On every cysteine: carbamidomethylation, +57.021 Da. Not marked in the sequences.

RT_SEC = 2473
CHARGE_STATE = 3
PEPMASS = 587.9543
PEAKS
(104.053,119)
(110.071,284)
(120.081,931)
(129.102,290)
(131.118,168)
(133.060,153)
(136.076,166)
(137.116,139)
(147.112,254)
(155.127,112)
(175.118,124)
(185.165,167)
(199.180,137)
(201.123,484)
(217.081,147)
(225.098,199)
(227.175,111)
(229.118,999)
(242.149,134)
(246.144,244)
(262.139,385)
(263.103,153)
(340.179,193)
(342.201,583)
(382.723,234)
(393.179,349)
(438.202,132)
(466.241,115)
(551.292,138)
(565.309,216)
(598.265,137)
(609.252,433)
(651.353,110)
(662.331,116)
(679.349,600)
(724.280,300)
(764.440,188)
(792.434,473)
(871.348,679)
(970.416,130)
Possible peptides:
1. LQSHVNIVFDSEMDK: very high
Mods: none
Formula: C76H120N20O26S
Calculated mass: 1760.8403 Da
Precursor mass error: +0.4 ppm
Explained intensity: 61%
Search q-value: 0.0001
Protein match: DNA-directed RNA polymerase I subunit RPA1 (POLR1A, O95602)
Neutral mass: 1760.841 Da
Order taken from the database: L1-Q2, S3-H4, S11-E12
Peak identities: 104.053 imm M | 110.071 imm H | 120.081 imm F | 129.102 y1-18 | 147.112 y1 | 217.081 int(SE) | 225.098 int(SH) | 242.149 b2 | 262.139 y2 | 263.103 int(FD) | 340.179 b6^2 | 393.179 y3 | 466.241 b4 | 565.309 b5 | 609.252 y5 | 651.353 a6 | 679.349 b6 | 724.280 y6 | 764.440 a7 | 792.434 b7 | 871.348 y7 | 970.416 y8

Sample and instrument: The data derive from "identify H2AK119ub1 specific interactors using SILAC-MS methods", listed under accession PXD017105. Organism of origin: Homo sapiens. The protein sample was treated with trypsin for digestion. The measurements used Q Exactive as the mass spectrometer and HCD for fragmentation.